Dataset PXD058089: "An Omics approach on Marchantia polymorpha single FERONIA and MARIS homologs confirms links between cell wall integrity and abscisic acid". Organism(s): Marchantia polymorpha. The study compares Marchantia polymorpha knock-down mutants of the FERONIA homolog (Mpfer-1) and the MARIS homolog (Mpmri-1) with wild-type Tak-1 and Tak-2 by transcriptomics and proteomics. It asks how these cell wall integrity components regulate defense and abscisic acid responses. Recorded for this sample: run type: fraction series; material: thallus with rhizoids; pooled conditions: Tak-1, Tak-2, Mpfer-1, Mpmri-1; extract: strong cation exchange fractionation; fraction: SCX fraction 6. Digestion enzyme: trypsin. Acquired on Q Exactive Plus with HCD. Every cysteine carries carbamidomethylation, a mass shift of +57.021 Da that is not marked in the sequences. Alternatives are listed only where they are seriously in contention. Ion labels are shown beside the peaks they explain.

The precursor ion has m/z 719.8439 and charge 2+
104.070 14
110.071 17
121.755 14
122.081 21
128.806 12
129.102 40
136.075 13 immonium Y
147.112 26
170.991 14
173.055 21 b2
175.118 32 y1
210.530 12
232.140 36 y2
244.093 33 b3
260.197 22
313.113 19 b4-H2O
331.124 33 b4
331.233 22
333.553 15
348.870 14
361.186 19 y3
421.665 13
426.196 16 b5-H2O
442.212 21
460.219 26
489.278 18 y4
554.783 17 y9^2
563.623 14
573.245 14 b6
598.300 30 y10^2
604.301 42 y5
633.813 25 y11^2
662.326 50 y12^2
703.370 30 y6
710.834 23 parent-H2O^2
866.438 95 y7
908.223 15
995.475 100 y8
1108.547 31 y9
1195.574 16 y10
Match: DGASLEYVDKEGR - almost certain
Matched intensity: 68%
Cleavages seen: 12 of 12
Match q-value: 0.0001
Precursor neutral mass: 1437.673 Da
Order not shown by the fragments: none